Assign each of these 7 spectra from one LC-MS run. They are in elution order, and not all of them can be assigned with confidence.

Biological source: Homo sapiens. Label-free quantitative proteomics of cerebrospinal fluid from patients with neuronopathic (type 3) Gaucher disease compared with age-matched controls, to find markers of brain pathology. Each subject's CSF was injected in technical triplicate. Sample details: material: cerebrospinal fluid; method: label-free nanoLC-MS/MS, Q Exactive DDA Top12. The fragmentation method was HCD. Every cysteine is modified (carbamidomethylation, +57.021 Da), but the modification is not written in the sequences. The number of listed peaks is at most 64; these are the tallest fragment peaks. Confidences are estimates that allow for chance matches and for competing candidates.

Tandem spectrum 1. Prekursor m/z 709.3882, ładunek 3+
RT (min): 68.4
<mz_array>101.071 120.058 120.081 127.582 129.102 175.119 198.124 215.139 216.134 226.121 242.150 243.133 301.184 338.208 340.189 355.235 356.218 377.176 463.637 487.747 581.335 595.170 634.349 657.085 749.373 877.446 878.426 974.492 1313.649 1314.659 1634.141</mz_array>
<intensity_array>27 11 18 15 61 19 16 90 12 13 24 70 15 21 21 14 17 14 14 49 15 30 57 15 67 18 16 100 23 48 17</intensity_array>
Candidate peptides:
- ELLQLSKPELPQDGTSTLR selected as M+1 | 0.90
Share of listed intensity explained: 73%
Residues the ladder does not order: E1-L2, Q4-K7, P8-L10, G14-L18
Explained peaks: {"101.071": "imm(Q)", "175.119": "y1", "198.124": "internal SK-H2O", "215.139": "a2", "216.134": "internal SK", "242.150": "internal LQ", "243.133": "b2", "338.208": "b3-H2O", "340.189": "internal PEL", "355.235": "internal LLQ", "356.218": "b3", "487.747": "y9++", "634.349": "y6", "749.373": "y7", "877.446": "y8", "974.492": "y9", "1313.649": "y12", "1314.659": "y12 13C"}

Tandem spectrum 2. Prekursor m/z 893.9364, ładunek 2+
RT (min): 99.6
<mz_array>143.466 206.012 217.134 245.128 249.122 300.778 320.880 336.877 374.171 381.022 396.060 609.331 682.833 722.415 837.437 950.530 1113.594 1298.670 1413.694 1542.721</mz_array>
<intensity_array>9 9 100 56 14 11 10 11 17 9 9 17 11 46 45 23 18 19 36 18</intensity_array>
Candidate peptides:
- PFEN[+0.9840]GQYLDIYGITR | 0.99
Share of listed intensity explained: 81%
Residues the ladder does not order: P1-F2, G5-Q6, Y11-R15
Explained peaks: {"217.134": "a2", "245.128": "b2", "374.171": "b3", "609.331": "y5", "722.415": "y6", "837.437": "y7", "950.530": "y8", "1113.594": "y9", "1298.670": "y11", "1413.694": "y12", "1542.721": "y13"}

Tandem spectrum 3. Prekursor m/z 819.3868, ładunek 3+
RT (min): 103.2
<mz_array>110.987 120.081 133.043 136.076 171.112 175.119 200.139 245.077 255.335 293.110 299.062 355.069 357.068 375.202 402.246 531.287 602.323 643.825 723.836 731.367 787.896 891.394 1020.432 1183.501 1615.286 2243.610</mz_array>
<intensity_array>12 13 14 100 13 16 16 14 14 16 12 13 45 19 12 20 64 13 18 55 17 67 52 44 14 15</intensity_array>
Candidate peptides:
- IFNIQLEDEGIYECEAENIR selected as M+1 | 0.90
Share of listed intensity explained: 73%
Residues the ladder does not order: I1-N3, I4-I11, N18-I19
Explained peaks: {"120.081": "imm(F)", "133.043": "imm(C(cam))", "136.076": "imm(Y)", "171.112": "internal GI", "175.119": "y1", "245.077": "internal ED", "293.110": "internal YE", "375.202": "b3", "402.246": "y3", "531.287": "y4", "602.323": "y5", "731.367": "y6", "891.394": "y7", "1020.432": "y8", "1183.501": "y9"}

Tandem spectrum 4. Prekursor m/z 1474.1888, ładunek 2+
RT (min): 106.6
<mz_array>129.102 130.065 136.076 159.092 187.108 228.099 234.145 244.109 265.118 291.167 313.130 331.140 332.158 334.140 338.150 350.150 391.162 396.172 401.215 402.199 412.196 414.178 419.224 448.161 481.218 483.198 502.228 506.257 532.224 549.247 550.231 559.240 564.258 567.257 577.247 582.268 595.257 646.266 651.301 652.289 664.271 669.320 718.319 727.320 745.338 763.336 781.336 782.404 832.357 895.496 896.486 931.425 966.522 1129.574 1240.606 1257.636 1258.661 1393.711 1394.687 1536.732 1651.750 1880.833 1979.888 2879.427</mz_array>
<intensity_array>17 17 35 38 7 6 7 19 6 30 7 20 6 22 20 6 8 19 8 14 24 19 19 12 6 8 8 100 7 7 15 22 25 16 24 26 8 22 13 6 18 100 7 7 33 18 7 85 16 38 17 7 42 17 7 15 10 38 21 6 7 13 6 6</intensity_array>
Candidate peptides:
- WGSTYSVSVVETDYDQYALLYSQGSK selected as M+1 | 0.90
Share of listed intensity explained: 63%
Residues the ladder does not order: W1-G2, T4-Y5, S6-V7, S8-V9, E11-D15, S25-K26
Explained peaks: {"129.102": "y1-H2O", "136.076": "imm(Y)", "159.092": "imm(W)", "187.108": "internal SV", "234.145": "y2", "244.109": "b2", "265.118": "internal TY", "291.167": "y3", "313.130": "b3-H2O", "331.140": "b3", "401.215": "y4-H2O", "402.199": "y4-NH3", "414.178": "b4-H2O", "419.224": "y4", "506.257": "y5", "567.257": "a5", "577.247": "b5-H2O", "595.257": "b5", "651.301": "y6-H2O", "652.289": "y6-NH3", "664.271": "b6-H2O", "669.320": "y6", "763.336": "b7-H2O", "781.336": "b7", "782.404": "y7", "895.496": "y8", "966.522": "y9", "1129.574": "y10", "1240.606": "y11-NH3", "1257.636": "y11", "1880.833": "y16", "1979.888": "y17"}

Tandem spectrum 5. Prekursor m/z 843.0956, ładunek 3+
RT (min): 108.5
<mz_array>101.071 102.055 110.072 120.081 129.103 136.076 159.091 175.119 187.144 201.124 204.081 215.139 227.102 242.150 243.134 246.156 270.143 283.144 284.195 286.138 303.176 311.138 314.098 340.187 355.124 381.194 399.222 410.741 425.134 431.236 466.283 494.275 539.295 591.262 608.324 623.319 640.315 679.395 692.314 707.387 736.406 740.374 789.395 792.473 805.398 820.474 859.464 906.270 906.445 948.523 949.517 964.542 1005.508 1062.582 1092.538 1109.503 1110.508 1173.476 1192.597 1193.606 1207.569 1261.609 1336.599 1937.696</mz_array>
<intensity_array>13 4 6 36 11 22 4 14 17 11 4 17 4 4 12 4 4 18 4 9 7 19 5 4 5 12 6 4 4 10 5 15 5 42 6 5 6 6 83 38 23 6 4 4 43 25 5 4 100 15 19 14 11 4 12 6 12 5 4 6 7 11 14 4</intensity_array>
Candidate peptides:
- LEPPWINVLQEDSVTLTCQGAR selected as M+1 | 0.90
Share of listed intensity explained: 63%
Residues the ladder does not order: L1-E2, P4-W5, N7-V8
Explained peaks: {"101.071": "imm(Q)", "102.055": "imm(E)", "159.091": "imm(W)", "175.119": "y1", "201.124": "internal VT", "215.139": "a2", "227.102": "internal EP", "242.150": "internal LQ", "243.134": "b2", "246.156": "y2", "303.176": "y3", "340.187": "b3", "381.194": "internal PPW", "431.236": "y4", "494.275": "internal PPWI", "591.262": "y5", "623.319": "b5", "692.314": "y6", "707.387": "internal PPWINV", "736.406": "b6", "789.395": "y14++", "805.398": "y7", "906.445": "y8", "949.517": "b8", "1005.508": "y9", "1062.582": "b9", "1092.538": "y10", "1207.569": "y11", "1336.599": "y12"}

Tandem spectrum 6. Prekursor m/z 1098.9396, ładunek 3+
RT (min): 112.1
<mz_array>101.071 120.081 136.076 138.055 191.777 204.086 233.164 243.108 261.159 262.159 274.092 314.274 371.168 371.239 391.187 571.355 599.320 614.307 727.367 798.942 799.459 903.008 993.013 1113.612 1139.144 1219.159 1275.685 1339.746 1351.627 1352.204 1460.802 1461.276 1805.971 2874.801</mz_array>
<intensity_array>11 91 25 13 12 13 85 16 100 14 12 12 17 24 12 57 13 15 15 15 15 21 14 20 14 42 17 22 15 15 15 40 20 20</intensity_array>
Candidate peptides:
- FLLNQQICPVLYHAGTVLLNSLLDTVPVR selected as M+1 | 0.65
- FLLN[+0.9840]QQICPVLYHAGTVLLNSLLDTVPVR | 0.10
- FLLNQ[+0.9840]QICPVLYHAGTVLLNSLLDTVPVR | 0.10
Explained peaks, taking the likeliest candidate: {"101.071": "imm(Q)", "120.081": "imm(F)", "136.076": "imm(Y)", "233.164": "a2", "243.108": "internal NQ", "261.159": "b2", "371.239": "y3", "571.355": "y5", "599.320": "b5-NH3", "727.367": "b6-NH3", "799.459": "y7", "903.008": "y17++", "1113.612": "y10", "1139.144": "y21++", "1219.159": "y22++", "1275.685": "y23++", "1339.746": "y24++", "1460.802": "y26++"}

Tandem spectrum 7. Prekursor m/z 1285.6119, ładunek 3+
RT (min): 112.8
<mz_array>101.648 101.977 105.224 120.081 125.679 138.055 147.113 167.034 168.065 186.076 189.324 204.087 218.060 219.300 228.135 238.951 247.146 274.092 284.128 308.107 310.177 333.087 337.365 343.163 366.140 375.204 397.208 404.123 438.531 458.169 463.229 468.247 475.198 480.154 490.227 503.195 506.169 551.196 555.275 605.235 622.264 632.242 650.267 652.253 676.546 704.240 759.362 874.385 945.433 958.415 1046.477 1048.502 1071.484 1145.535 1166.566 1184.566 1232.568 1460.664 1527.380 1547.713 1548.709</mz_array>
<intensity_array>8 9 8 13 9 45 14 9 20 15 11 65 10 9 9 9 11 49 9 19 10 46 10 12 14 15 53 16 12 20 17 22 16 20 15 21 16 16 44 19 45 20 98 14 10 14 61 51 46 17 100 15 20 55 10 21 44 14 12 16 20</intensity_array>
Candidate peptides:
- FCGDAVPGSISSEGNELLVQFVSDLSVTADGFSASYK selected as M+1 | 0.90
Share of listed intensity explained: 61%
Residues the ladder does not order: F1-C2, G3-D4, P7-V22, D24-L25, G31-F32
Explained peaks: {"120.081": "imm(F)", "147.113": "y1", "218.060": "internal CG", "228.135": "internal VQ", "308.107": "b2", "310.177": "y2", "333.087": "internal CGD", "343.163": "y6-NH3++", "375.204": "internal VQF", "397.208": "y3", "404.123": "internal CGDA", "468.247": "y4", "480.154": "b4", "551.196": "b5", "555.275": "y5", "622.264": "a6", "632.242": "b6-H2O", "650.267": "b6", "759.362": "y7", "874.385": "y8", "945.433": "y9", "1046.477": "y10", "1145.535": "y11", "1232.568": "y12", "1460.664": "y14", "1547.713": "y15", "1548.709": "y15 13C"}